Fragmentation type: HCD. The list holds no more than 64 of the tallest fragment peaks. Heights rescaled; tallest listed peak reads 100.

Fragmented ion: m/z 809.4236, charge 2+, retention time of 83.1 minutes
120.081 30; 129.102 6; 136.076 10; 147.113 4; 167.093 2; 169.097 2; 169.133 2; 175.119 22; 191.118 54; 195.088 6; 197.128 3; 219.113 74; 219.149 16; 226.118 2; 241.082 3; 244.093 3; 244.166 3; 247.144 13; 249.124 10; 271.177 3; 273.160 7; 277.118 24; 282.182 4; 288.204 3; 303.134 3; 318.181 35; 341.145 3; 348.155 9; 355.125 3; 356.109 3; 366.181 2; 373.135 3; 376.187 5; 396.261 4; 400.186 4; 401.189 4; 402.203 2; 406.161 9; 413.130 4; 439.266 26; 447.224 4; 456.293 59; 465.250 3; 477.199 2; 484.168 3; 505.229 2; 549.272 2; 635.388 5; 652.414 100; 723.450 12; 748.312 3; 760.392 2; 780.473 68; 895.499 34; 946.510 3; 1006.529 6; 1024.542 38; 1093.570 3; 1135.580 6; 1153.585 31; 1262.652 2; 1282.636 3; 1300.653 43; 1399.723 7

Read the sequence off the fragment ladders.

The precursor m/z of 809.4236 at charge 2+ translates to a neutral mass of 1616.833 Da.

y ions in order from the C-terminus, measured from water plus a proton (19.018):
y1 175.119: +156.101 = R
y2 288.204: +113.085 = L/I
y4 456.293: +168.089 = a gap consistent with A + P
y6 652.414: +196.121 = a gap consistent with P + V
y7 723.450: +71.036 = A
y8 780.473: +57.023 = G
y9 895.499: +115.026 = D
y10 1024.542: +129.043 = E
y11 1153.585: +129.043 = E
y12 1300.653: +147.068 = F
y13 1399.723: +99.070 = V
Final y -> MH+: 218.12 = a gap consistent with A + F

The b-ion series, read from the N-terminus, with a start of 1.007 (one proton):
b2 219.113: +218.106 = a gap consistent with A + F
b3 318.181: +99.068 = V
b4 465.250: +147.069 = F

From these steps alone: [gap 218.106]VFEEDGA[gap 196.121][gap 168.089]LR. Each L may be isoleucine.

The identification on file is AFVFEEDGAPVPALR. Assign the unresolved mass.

- AF: calculated 218.106, observed 218.106
- PV: calculated 196.121, observed 196.121
- PA: calculated 168.090, observed 168.089
The whole peptide comes to 1616.820 Da, against 1616.833 measured.

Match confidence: 90%
Ion assignments: [(175.119, "y1"), (288.204, "y2"), (456.293, "y4"), (652.414, "y6"), (723.450, "y7"), (780.473, "y8"), (895.499, "y9"), (1024.542, "y10"), (1153.585, "y11"), (1300.653, "y12"), (1399.723, "y13"), (219.113, "b2"), (318.181, "b3"), (465.250, "b4"), (271.177, "y2-NH3"), (439.266, "y4-NH3"), (635.388, "y6-NH3"), (1006.529, "y10-H2O"), (1135.580, "y11-H2O"), (1282.636, "y12-H2O"), (191.118, "a2"), (169.097, "internal AP"), (169.133, "internal PV-CO"), (197.128, "internal PV"), (219.149, "internal FV-CO"), (226.118, "internal GAP"), (244.093, "internal DGA"), (247.144, "internal FV"), (249.124, "internal FE-CO"), (277.118, "internal FE"), (282.182, "internal PAL"), (341.145, "internal DGAP"), (373.135, "internal EDGA"), (376.187, "internal VFE"), (406.161, "internal FEE"), (505.229, "internal VFEE"), (120.081, "F immonium")]